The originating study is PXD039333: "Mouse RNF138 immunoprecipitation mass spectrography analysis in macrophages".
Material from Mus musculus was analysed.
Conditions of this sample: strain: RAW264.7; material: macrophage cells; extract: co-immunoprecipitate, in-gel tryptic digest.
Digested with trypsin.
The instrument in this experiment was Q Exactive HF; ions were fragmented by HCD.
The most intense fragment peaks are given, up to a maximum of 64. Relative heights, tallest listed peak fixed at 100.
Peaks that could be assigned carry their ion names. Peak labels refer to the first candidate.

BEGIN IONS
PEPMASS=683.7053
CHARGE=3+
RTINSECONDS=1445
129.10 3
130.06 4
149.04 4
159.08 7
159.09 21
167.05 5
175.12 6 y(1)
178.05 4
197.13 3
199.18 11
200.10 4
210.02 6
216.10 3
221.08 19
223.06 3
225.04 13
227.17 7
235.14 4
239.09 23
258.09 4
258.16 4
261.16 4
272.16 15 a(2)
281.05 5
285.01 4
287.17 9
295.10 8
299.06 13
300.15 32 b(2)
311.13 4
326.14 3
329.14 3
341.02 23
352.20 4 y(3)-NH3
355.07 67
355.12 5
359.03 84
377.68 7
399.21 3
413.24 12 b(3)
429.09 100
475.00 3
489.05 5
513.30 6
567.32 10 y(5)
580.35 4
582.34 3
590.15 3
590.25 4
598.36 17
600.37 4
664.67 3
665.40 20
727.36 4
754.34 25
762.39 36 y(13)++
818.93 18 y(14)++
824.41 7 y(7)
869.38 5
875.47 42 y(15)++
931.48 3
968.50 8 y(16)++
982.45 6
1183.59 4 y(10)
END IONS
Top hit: IE(cam)LLPSRPYVPC(cam)PTPPR
Confidence: 0.85
Mods: carbamidomethylation on E2 and carbamidomethylation on C12; Chemical formula: C93H149N25O25S; Share of listed intensity explained: 24%; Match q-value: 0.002; From protein: AT-rich interactive domain-containing protein 1A (Arid1a, A2BH40); Residues: 1861-1877; Protein's organism: Mus musculus